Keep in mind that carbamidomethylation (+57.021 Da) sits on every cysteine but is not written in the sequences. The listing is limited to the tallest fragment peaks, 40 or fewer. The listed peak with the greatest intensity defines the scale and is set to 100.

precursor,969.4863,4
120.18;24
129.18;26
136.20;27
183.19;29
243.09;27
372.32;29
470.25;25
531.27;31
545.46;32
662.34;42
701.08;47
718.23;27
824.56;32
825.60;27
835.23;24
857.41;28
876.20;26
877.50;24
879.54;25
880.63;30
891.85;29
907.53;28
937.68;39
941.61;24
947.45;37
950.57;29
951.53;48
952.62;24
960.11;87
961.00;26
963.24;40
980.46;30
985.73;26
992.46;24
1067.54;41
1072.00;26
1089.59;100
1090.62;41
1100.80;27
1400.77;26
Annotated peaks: imm F at 120.18, b_2 at 129.18, imm Y at 136.20, y_3 at 372.32, y_4-NH3 at 470.25, b_6 at 531.27, y_10²⁺ at 545.46, b_7 at 662.34, y_13²⁺ at 701.08, y_8 at 879.54, b_20²⁺ at 985.73, y_9 at 992.46, b_21²⁺ at 1067.54, y_30³⁺ at 1072.00, y_10 at 1089.59, y_10 isotope at 1090.62, y_13 at 1400.77
Best hit: AGGVM[Oxidation]VMPEGADTVSRPSPDYPMLPTIPLSAFSDPKK (fair, 80%) / AGGVMVM[Oxidation]PEGADTVSRPSPDYPMLPTIPLSAFSDPKK (speculative, 5%)
Neutral mass: 3873.916 Da

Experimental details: The sample: run type: standard; material: synthetic tryptic peptide pool. How were the spectra acquired? On Orbitrap Fusion ETD, using HCD. Fragment masses are of low resolution, good to about 0.5 m/z. Source: synthetic peptides.